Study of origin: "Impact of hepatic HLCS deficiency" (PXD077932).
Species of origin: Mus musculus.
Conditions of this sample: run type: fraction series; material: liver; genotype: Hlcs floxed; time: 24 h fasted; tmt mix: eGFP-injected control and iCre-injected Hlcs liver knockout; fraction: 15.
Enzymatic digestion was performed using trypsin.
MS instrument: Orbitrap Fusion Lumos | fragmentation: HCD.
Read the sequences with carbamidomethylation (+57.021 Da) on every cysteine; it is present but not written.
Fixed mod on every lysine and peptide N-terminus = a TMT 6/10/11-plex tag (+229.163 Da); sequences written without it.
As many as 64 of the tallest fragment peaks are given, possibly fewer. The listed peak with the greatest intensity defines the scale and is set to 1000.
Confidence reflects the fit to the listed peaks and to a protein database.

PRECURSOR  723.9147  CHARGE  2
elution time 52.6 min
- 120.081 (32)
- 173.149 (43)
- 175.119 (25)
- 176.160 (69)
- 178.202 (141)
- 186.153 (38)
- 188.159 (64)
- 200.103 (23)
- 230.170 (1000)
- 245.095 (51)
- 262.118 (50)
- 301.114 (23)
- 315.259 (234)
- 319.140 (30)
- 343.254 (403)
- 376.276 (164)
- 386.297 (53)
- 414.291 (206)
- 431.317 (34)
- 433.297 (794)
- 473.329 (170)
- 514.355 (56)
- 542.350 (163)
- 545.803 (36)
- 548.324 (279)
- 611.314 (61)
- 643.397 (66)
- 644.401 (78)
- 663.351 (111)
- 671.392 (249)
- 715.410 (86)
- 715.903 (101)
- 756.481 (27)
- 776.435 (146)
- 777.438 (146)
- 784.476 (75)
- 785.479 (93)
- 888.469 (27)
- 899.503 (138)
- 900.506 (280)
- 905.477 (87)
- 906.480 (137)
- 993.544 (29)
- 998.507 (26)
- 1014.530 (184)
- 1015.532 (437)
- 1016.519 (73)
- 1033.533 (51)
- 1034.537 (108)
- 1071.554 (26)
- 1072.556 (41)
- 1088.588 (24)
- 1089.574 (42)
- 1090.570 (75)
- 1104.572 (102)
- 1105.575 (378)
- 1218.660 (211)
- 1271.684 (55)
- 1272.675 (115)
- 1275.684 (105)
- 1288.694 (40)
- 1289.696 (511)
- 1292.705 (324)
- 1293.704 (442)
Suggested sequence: LAQELDDGK [secure, 99%]
Calculated mass: 1445.8132 Da; Precursor error: +1.2 ppm; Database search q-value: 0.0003; Protein's organism: Mus musculus
Ion assignments: 200.103 [int(AQ)], 230.170 [whole tag], 315.259 [a1], 343.254 [b1], 376.276 [y1], 386.297 [a2], 414.291 [b2], 433.297 [y2], 514.355 [a3], 542.350 [b3], 548.324 [y3], 643.397 [a4], 663.351 [y4], 671.392 [b4], 756.481 [a5], 776.435 [y5], 777.438 [y5 M+1], 784.476 [b5], 899.503 [b6], 905.477 [y6], 1014.530 [b7], 1015.532 [y7-H2O], 1016.519 [y7-NH3], 1033.533 [y7], 1071.554 [b8], 1104.572 [y8]